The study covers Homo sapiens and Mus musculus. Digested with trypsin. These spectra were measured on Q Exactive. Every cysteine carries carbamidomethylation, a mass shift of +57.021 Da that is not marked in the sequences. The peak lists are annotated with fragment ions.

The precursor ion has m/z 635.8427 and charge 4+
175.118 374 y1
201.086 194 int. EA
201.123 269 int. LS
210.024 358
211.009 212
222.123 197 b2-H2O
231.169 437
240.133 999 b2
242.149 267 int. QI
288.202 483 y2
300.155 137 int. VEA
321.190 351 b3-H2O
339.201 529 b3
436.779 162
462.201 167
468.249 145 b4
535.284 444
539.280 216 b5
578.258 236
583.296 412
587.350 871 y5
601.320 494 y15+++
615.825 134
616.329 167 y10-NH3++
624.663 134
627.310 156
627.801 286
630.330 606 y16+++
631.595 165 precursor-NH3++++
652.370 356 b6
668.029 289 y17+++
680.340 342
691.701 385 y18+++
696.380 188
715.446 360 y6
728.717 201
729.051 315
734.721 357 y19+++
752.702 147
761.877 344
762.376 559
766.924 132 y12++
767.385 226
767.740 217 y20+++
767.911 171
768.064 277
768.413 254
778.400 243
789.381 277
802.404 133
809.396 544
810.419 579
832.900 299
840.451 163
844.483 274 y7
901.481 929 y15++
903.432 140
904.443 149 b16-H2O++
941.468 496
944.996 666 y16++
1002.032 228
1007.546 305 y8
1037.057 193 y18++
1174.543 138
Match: [-17.0265]-QKVEALSPGDRQQIYEKGLELR [almost certain, 99%]
Mods: cyclisation to pyroglutamate on the N-terminus
Calculated mass: 2539.3395 Da
Precursor error: +0.9 ppm
Matched intensity: 54%
Bonds covered: 13 of 21
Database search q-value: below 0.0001
Protein: Presequence protease, mitochondrial (PITRM1, Q5JRX3)
Protein positions: 524-545
Organism: Homo sapiens
Neutral mass: 2539.342 Da